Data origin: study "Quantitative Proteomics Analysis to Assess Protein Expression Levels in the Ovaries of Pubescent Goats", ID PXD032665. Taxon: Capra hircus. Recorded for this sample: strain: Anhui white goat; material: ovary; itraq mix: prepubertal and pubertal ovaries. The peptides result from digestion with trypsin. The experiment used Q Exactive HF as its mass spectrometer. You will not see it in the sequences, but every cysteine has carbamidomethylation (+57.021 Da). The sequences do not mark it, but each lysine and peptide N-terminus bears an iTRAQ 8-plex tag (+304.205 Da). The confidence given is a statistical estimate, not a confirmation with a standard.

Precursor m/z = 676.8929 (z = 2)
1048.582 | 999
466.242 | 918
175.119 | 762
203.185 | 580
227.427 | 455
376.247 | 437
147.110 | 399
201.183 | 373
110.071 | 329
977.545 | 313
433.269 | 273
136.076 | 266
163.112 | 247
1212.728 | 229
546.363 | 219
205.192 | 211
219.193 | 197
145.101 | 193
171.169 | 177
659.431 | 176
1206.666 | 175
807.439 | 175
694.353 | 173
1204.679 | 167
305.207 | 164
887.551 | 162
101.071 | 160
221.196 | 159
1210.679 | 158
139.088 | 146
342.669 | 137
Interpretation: AGLLLDQYR [99%]
Mods: only the fixed ones
Calculated mass: 1351.7767 Da
Intensity explained: 40%
Backbone bonds with an ion: 6 of 8
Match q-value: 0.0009
Observed mass: 1351.771 Da
Annotated peaks:
466.242,y_3+
175.119,y_1+
376.247,b_1+
977.545,y_8+
433.269,b_2+
136.076,immonium Y
546.363,b_3+
807.439,y_6+
694.353,y_5+
887.551,b_6+
101.071,immonium Q